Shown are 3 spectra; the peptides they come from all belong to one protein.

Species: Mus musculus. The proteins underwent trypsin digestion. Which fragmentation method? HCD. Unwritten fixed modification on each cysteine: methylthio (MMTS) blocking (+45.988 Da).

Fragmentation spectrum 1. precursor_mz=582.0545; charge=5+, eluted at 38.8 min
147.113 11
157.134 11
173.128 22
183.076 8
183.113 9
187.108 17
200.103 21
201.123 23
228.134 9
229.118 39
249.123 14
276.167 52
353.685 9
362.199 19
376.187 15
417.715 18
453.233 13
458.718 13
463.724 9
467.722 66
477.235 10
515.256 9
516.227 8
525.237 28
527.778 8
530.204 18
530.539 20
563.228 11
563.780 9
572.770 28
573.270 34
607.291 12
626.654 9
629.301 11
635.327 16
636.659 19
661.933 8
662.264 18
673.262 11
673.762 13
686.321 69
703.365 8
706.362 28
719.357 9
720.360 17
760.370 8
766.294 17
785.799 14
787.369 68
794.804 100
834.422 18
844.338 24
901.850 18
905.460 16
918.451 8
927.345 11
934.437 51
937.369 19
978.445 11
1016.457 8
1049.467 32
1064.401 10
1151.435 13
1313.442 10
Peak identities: 276.17 = y2 +TR | 927.35 = y7 | 1064.40 = y8 +H | 1151.44 = y9 +S | 673.26 = y11++ +GH | 766.29 = y13++ +GE | 794.80 = y14++ +G | 530.20 = y14+++ | 844.34 = y15++ +V | 563.23 = y15+++ | 901.85 = y16++ +D | 937.37 = y17++ +A | 228.13 = b2 +VQ | 635.33 = b6 | 706.36 = b7 +A | 353.69 = b7++ | 834.42 = b8 +Q | 417.72 = b8++ | 905.46 = b9 +A | 453.23 = b9++ | 785.80 = y14-H2O++ | 530.54 = y14+++ isotope | 673.76 = y11++ isotope
Match: VQAHAQAQAQADVGGEGHSHSCYHDTR
Certainty: confident
Close rivals: none

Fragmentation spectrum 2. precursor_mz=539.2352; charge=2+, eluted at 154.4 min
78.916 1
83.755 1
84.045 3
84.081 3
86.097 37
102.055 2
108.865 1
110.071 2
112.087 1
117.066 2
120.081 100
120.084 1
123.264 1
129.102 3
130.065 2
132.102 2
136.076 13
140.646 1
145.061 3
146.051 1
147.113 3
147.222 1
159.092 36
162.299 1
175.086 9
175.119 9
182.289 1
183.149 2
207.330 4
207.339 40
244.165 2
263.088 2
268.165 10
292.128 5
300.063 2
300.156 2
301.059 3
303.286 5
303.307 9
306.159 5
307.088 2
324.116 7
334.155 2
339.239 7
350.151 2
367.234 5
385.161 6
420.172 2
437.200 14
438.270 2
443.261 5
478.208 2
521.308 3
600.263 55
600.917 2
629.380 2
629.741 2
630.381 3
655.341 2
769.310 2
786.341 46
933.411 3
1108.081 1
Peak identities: 175.12 = y1 +R | 324.12 = y2 +C | 437.20 = y3 +L | 600.26 = y4 +Y | 786.34 = y5 +W | 933.41 = y6 +F | 145.06 = b2 +SG | 292.13 = b3 +F | 478.21 = b4 +W | 307.09 = y2-NH3 | 420.17 = y3-NH3 | 769.31 = y5-NH3 | 385.16 = y5-NH3++ | 117.07 = a2 | 263.09 = int(LC) | 306.16 = int(FW-CO) | 334.16 = int(FW) | 350.15 = int(WY) | 86.10 = imm L/I | 112.09 = imm R-NH3 | 120.08 = imm F | 136.08 = imm Y | 159.09 = imm W
Match: SGFWYLCR
Certainty: confident
Close rivals: none

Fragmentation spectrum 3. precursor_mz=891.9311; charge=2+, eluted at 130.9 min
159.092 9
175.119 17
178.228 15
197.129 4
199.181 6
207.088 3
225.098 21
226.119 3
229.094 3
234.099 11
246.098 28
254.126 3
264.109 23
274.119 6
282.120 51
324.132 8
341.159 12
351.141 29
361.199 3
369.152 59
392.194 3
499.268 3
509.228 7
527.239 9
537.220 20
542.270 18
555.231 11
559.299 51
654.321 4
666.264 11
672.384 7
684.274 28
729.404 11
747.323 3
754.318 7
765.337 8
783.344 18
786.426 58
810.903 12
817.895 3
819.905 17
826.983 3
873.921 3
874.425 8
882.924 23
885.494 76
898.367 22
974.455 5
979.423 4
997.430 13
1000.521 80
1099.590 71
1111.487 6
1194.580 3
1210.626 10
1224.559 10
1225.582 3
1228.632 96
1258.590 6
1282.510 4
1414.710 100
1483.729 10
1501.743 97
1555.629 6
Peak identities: 175.12 = y1 +R | 361.20 = y2 +W | 559.30 = y4 +PT | 672.38 = y5 +L | 729.40 = y6 +G | 786.43 = y7 +G | 885.49 = y8 +V | 1000.52 = y9 +D | 1099.59 = y10 +V | 1228.63 = y11 +E | 1414.71 = y12 +W | 1501.74 = y13 +S | 819.91 = y14++ +H | 282.12 = b3 +GSH | 369.15 = b4 +S | 555.23 = b5 +W | 684.27 = b6 +E | 783.34 = b7 +V | 898.37 = b8 +D | 997.43 = b9 +V | 1111.49 = b11 +GG | 1224.56 = b12 +L | 542.27 = y4-NH3 | 1210.63 = y11-H2O | 1483.73 = y13-H2O | 810.90 = y14-H2O++ | 264.11 = b3-H2O | 351.14 = b4-H2O | 537.22 = b5-H2O | 666.26 = b6-H2O | 765.34 = b7-H2O | 979.42 = b9-H2O | 254.13 = a3 | 341.16 = a4 | 527.24 = a5 | 882.92 = prec-H2O++ | 207.09 = int(SH-H2O) | 225.10 = int(SH) | 274.12 = int(SW) | 159.09 = imm W
Match: GSHSWEVDVGGLPTWR
Certainty: confident
Close rivals: none

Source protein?
E3 ubiquitin-protein ligase TRIM35 (Trim35, Q8C006).

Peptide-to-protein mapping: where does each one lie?
GSHSWEVDVGGLPTWR (354-369), VQAHAQAQAQADVGGEGHSHSCYHDTR (375-401), SGFWYLCR (402-409).

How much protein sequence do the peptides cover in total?
Covered residues: 51/501 (10%).